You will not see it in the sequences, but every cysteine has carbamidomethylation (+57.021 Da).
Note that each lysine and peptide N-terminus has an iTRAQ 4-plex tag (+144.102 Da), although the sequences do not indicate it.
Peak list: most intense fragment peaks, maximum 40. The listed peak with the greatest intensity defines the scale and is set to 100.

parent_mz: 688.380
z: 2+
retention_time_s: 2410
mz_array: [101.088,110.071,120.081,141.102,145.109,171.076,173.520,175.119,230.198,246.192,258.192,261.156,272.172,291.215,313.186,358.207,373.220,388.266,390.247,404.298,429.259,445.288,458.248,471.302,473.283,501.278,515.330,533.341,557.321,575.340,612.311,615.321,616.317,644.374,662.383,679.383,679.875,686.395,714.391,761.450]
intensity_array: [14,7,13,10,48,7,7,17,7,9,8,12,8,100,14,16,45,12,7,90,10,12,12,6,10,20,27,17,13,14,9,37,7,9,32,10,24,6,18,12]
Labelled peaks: 291.215 -> y1+ +K | 404.298 -> y2+ +L | 533.341 -> y3+ +E | 662.383 -> y4+ +E | 761.450 -> y5+ +V | 258.192 -> b1+ +I | 373.220 -> b2+ +D | 501.278 -> b3+ +Q | 615.321 -> b4+ +N | 714.391 -> b5+ +V | 515.330 -> y3-H2O+ | 644.374 -> y4-H2O+ | 230.198 -> a1+ | 473.283 -> a3+ | 686.395 -> a5+ | 679.383 -> parent-H2O++ | 679.875 -> parent-NH3++ | 145.109 -> intact tag
Best match: IDQNVEELK
Confidence: very likely
Formula: C54[13C]6H102N14[15N]2O20
Backbone bonds with an ion: 8 of 8
Order not fixed by the main ion series: none

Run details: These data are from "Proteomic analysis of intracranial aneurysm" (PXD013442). The specimen is from Homo sapiens. Recorded for this sample: material: brain vessel tissue; groups in itraq mix: control and three intracranial aneurysm subgroups (pooled). Peptides were produced with trypsin as the protease. Recorded with HCD fragmentation (instrument: LTQ Orbitrap).